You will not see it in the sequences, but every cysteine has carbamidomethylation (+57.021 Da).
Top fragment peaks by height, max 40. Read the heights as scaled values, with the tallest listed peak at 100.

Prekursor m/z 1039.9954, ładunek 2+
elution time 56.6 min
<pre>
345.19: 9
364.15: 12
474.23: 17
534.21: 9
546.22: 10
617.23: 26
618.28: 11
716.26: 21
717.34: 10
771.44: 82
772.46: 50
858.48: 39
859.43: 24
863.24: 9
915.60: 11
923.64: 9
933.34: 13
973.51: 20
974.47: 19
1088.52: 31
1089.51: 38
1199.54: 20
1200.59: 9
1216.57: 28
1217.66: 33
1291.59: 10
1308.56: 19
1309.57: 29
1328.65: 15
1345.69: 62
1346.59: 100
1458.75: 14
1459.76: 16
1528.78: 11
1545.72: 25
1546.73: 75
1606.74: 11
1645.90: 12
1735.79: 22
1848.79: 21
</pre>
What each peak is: 345.19 -> y3 +LGR, 474.23 -> y4 +E, 771.44 -> y7 +PSL, 858.48 -> y8 +S, 973.51 -> y9 +D, 1088.52 -> y10 +D, 1216.57 -> y11 +Q, 1345.69 -> y12 +E, 1458.75 -> y13 +I, 1545.72 -> y14 +S, 364.15 -> b3 +AYE, 534.21 -> b5 +AV, 1308.56 -> b12, 1199.54 -> y11-NH3, 1328.65 -> y12-NH3, 1528.78 -> y14-NH3, 716.26 -> b7-H2O, 1089.51 -> b10-NH3, 1291.59 -> b12-NH3, 717.34 -> b7-H2O iso1, 772.46 -> y7 iso1, 859.43 -> y8 iso1, 1200.59 -> y11-NH3 iso1, 1459.76 -> y13 iso1
Top candidate: AYEAVSIEQDDSPSLELGR
Confidence: high
Mods: none
Elemental formula: C88H139N23O35
Theoretical neutral mass: 2077.9804 Da
Precursor error: -2.0 ppm
Matched intensity: 59%
Cleavages seen: 11 of 18
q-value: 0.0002
Stretches of unproven order: A1-E3, A4-V5, P13-L15, L17-R19

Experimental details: Organisms in this study: Mus musculus and Rattus norvegicus. For digestion, trypsin was used. Fragmentation = CID. MS2 resolution: low (0.5 m/z tolerance).